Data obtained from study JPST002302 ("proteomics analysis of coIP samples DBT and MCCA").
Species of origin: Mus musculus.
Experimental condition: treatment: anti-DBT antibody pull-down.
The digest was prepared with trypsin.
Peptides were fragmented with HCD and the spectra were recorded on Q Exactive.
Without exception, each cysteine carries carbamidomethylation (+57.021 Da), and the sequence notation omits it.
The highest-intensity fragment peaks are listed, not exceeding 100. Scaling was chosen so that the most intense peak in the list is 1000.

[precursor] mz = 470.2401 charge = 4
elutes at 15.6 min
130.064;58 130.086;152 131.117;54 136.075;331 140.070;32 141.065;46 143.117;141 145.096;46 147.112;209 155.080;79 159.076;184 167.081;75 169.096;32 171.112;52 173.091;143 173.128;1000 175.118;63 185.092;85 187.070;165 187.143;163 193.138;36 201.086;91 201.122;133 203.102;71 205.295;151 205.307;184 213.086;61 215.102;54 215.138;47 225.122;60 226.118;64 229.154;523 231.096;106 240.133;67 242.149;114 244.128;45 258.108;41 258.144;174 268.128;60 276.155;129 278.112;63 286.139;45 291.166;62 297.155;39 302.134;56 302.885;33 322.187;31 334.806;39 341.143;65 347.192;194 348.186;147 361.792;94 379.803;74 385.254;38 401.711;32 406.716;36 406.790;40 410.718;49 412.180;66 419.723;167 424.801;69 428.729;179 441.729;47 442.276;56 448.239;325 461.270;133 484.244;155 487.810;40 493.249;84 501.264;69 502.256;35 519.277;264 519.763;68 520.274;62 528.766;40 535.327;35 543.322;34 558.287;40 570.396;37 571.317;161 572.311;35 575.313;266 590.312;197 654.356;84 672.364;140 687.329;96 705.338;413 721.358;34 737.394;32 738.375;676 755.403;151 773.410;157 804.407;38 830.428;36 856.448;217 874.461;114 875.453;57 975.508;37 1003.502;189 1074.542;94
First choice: [Acetyl]-TLKGETTTEAVDAATAEK
Posterior probability: 85%
Lower-ranked matches: another sequence or form - 15%
PTMs: acetylation on the N-terminus | Backbone bonds with an ion: 13 of 17 | Protein's organism: Streptococcus sp. | Precursor neutral mass: 1876.931 Da | Residues whose order the peaks leave open: T1-E5
Peak annotations: 147.112 y1, 276.155 y2, 347.192 y3, 448.239 y4, 519.277 y5, 590.312 y6, 705.338 y7, 804.407 y8, 875.453 y9, 571.317 b5, 672.364 b6, 773.410 b7, 874.461 b8, 1003.502 b9, 502.256 b9^2+, 1074.542 b10, 130.086 y1-NH3, 258.144 y2-H2O, 501.264 y5-H2O, 572.311 y6-H2O, 687.329 y7-H2O, 654.356 b6-H2O, 755.403 b7-H2O, 856.448 b8-H2O, 428.729 b8-H2O^2+, 493.249 b9-H2O^2+, 528.766 b10-H2O^2+, 229.154 a2, 975.508 a9, 226.118 internal AAT-H2O, 244.128 internal AAT, 258.108 internal DAA, 286.139 internal AVD, 302.134 internal TEA
Probably co-isolated: SLYNLGGSK (2+), giving 201.122 b2, 291.166 y3, 348.186 y4, 461.270 y5, 575.313 y6, 738.375 y7